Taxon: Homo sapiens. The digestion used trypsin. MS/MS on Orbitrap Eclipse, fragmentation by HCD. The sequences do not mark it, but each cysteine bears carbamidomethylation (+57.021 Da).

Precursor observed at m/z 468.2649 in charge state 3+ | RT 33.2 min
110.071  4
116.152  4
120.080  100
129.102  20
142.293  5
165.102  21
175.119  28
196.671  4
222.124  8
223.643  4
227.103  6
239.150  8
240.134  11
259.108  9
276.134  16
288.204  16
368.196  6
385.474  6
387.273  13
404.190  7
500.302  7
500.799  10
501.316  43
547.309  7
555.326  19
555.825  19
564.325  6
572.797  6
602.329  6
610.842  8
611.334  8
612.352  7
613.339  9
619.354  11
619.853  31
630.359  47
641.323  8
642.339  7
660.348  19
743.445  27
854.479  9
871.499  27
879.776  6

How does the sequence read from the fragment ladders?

The neutral mass is 1401.773 Da for the 3+ precursor at m/z 468.2649.

With water plus a proton (19.018) as the starting point, the y ladder from the C-terminus reads:
y1 175.119: +156.101 = R
y2 288.204: +113.085 = L/I
y3 387.273: +99.069 = V
y4 501.316: +114.043 = N
y5 630.359: +129.043 = E
y6 743.445: +113.086 = L/I
y7 871.499: +128.054 = Q
Whole peptide (MH+) minus the last y ion: 531.28 = an unread stretch

The b series goes from the N-terminus, and its starting value is a proton (1.007):
b2 276.134: +275.127 = a gap consistent with F + Q, or K + M(+15.99)
b3 404.190: +128.056 = Q
b5 660.348: +256.158 = a gap consistent with K + Q

Given the precursor mass, the b ion at 404.190 and the y ion at 871.499 break bonds that are 128.10 apart: K

Sequence with mass gaps: <275.127>QKQLENVLR. L stands for leucine or isoleucine, which have the same mass.

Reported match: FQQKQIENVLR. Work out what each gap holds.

FQ weighs 275.127, for the gap of 275.127.
Peptide mass: 1401.773 Da (calculated).

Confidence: near certain
Fragment ions: 175.119 is y1; 288.204 is y2; 387.273 is y3; 501.316 is y4; 630.359 is y5; 743.445 is y6; 871.499 is y7; 500.302 is y8++; 564.325 is y9++; 276.134 is b2; 404.190 is b3; 660.348 is b5; 612.352 is y5-H2O; 613.339 is y5-NH3; 854.479 is y7-NH3; 555.326 is y9-H2O++; 555.825 is y9-NH3++; 619.354 is y10-H2O++; 619.853 is y10-NH3++; 259.108 is b2-NH3; 642.339 is b5-H2O; 120.080 is immonium F